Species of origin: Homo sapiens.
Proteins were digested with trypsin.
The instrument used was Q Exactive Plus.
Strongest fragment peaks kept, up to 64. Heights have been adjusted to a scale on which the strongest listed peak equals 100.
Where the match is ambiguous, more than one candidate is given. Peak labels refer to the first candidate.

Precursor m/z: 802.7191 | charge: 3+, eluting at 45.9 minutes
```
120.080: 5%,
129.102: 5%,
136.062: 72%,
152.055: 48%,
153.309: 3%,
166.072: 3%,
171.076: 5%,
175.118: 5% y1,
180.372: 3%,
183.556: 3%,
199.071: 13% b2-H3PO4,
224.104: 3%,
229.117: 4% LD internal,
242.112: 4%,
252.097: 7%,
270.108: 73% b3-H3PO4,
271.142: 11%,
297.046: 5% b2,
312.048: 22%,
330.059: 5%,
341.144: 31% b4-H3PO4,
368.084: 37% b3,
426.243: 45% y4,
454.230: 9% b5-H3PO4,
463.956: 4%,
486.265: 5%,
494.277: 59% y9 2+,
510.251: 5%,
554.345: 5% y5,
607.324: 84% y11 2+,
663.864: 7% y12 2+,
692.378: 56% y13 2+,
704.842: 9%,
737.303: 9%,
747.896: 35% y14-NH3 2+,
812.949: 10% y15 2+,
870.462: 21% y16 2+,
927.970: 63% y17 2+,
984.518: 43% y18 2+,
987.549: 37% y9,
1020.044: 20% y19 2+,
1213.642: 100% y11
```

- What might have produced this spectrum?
  S[Phospho]EAALDDLQGLPEPQHAKPGPR
Match probability: 0.99
Lower-ranked matches: none close

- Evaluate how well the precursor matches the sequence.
  The expected m/z is 802.7198, making the error -0.9 ppm.